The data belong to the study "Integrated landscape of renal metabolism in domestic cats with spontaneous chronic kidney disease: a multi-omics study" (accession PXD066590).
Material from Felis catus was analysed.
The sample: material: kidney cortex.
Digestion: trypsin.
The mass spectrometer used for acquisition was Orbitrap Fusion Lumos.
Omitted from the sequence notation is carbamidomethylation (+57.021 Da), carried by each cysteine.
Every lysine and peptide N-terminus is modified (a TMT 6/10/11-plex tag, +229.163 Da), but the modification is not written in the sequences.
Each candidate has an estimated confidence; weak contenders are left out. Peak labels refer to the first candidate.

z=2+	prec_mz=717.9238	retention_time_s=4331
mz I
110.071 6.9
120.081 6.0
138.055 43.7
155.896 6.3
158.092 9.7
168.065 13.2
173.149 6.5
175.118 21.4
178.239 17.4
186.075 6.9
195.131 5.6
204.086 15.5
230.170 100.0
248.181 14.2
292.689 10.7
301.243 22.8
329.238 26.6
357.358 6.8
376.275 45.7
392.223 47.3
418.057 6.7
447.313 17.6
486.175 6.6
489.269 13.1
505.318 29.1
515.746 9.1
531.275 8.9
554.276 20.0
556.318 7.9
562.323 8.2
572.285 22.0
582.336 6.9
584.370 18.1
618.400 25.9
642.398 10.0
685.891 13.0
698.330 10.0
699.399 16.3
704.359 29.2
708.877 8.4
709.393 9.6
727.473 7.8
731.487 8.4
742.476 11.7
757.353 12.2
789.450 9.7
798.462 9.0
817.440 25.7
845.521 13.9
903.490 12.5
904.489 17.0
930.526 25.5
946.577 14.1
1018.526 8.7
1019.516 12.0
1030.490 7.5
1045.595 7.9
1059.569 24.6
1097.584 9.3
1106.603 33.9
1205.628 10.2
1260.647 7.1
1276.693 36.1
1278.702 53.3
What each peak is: y1 = 376.275; y2 = 505.318; y3 = 618.400; y4 = 731.487; y5 = 845.521; y6 = 946.577; y7 = 1106.603; b1 = 329.238; b2 = 489.269; b4 = 704.359; b5 = 817.440; b6 = 930.526; b7 = 1059.569; a1 = 301.243; a3 = 562.323; a5 = 789.450; intact tag = 230.170
Proposed sequence: VCTNIIEK
P(correct): 0.99
Calculated monoisotopic mass: 1433.8318 Da
Mass error: +0.9 ppm
Intensity explained: 41%
Bond coverage: 7 of 7
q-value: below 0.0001
Protein: C2 domain-containing protein (MYOF, A0ABI7XJ63)
Organism: Felis catus
Measured neutral mass: 1433.833 Da
Order taken from the database: none